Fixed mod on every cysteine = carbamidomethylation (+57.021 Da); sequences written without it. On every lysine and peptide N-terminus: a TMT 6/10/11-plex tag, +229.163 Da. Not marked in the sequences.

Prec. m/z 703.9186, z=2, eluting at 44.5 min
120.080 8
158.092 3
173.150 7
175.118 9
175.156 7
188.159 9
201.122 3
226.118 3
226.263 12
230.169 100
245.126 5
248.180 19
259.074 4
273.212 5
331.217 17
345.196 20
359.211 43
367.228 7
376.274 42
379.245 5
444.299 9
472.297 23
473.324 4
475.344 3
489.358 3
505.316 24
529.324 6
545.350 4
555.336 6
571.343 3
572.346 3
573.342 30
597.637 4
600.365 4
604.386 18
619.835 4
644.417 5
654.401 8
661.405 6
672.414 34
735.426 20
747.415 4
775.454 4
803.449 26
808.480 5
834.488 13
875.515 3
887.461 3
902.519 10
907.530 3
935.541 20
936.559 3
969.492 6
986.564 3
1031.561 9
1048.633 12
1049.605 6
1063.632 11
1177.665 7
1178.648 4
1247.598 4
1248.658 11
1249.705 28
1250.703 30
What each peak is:
m/z 376.274: y1
m/z 505.316: y2
m/z 604.386: y3
m/z 735.426: y4
m/z 834.488: y5
m/z 935.541: y6
m/z 1048.633: y7
m/z 359.211: b1
m/z 472.297: b2
m/z 573.342: b3
m/z 672.414: b4
m/z 803.449: b5
m/z 902.519: b6
m/z 1031.561: b7
m/z 555.336: b3-H2O
m/z 654.401: b4-H2O
m/z 331.217: a1
m/z 444.299: a2
m/z 545.350: a3
m/z 644.417: a4
m/z 775.454: a5
m/z 201.122: internal-TV
m/z 230.169: intact tag
Sequence: EITVMVEK (confidence 99%)
Formula: C57[13C]8H113N11[15N]2O18S
Calculated monoisotopic mass: 1405.8256 Da
Precursor error: -2.1 ppm
Cleavages seen: 7 of 7
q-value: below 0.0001
Source protein: Golgin subfamily A member 4 (GOLGA4, Q13439)
Protein's organism: Homo sapiens
Observed mass: 1405.823 Da
Order taken from the database: none

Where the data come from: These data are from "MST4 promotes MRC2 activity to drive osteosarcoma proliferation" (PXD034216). The biological material was derived from Homo sapiens. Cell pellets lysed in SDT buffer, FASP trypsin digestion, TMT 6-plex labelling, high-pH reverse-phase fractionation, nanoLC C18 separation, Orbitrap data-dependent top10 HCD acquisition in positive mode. Conditions of this sample: strain: SaOS-2; material: osteosarcoma cells; tmt mix: MST4 overexpression and empty vector control, three replicates each. Digestion protease: trypsin. Mass spectrometer: Orbitrap Fusion. Fragmentation method: HCD.